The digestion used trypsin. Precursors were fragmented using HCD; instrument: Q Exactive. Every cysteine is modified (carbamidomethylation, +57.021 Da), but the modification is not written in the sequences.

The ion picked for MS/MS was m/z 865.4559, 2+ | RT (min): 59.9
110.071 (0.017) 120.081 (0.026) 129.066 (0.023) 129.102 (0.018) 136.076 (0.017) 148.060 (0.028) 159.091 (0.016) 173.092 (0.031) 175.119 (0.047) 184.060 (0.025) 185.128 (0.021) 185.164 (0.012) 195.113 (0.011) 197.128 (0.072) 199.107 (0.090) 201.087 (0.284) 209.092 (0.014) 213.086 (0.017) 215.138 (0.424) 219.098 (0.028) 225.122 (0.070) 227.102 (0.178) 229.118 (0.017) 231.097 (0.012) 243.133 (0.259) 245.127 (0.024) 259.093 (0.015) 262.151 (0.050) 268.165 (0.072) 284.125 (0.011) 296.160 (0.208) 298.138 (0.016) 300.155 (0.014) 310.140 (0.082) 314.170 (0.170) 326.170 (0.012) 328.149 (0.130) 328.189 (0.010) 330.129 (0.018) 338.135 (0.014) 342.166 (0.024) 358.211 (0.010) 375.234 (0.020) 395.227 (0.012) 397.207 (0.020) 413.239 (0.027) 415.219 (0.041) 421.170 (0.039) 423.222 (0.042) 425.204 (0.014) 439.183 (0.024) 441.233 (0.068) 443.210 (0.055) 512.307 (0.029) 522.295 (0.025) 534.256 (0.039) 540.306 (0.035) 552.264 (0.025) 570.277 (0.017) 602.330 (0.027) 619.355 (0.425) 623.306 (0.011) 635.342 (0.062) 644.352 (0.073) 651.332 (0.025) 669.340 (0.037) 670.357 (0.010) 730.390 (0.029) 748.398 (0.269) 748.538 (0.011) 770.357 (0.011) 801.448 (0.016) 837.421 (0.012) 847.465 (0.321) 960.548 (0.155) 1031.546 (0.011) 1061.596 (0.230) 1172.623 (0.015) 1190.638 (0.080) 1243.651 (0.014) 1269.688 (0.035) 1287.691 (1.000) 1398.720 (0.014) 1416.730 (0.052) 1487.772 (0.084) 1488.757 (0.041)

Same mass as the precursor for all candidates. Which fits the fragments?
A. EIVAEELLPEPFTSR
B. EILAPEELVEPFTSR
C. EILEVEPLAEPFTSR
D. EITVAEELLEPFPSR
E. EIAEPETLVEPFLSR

E, i.e. EIAEPETLVEPFLSR.

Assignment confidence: 0.99
Explained peaks: 1287.69 = y_11+, 619.36 = y_5+, 215.14 = a_2+, 847.47 = y_7+, 201.09 = int. AE, 748.40 = y_6+, 243.13 = b_2+, 1061.60 = y_9+, 296.16 = b_3-H2O+, 227.10 = int. EP, 314.17 = b_3+, 960.55 = y_8+, 328.15 = int. PET, 199.11 = int. EP-CO, 1487.77 = y_13+, 310.14 = int. PET-H2O, 1190.64 = y_10+, 644.35 = y_11++, 225.12 = b_2-H2O+, 441.23 = int. PETL, 635.34 = y_11-H2O++, 443.21 = b_4+, 1416.73 = y_12+, 262.15 = y_2+, 175.12 = y_1+, 415.22 = a_4+, 669.34 = int. PETLVE, 1269.69 = y_11-H2O+, 173.09 = int. AE-CO, 730.39 = y_6-H2O+, 602.33 = y_5-NH3+, 120.08 = imm. F, 245.13 = y_2-NH3+, 185.13 = int. IA, 375.23 = y_3+, 213.09 = int. ET-H2O, 229.12 = int. VE, 298.14 = int. AEP, 1172.62 = y_10-H2O+, 1398.72 = y_12-H2O+, 425.20 = b_4-H2O+, 209.09 = int. EP-H2O, 231.10 = int. ET, 326.17 = int. VEP, 770.36 = b_7+, 358.21 = y_3-NH3+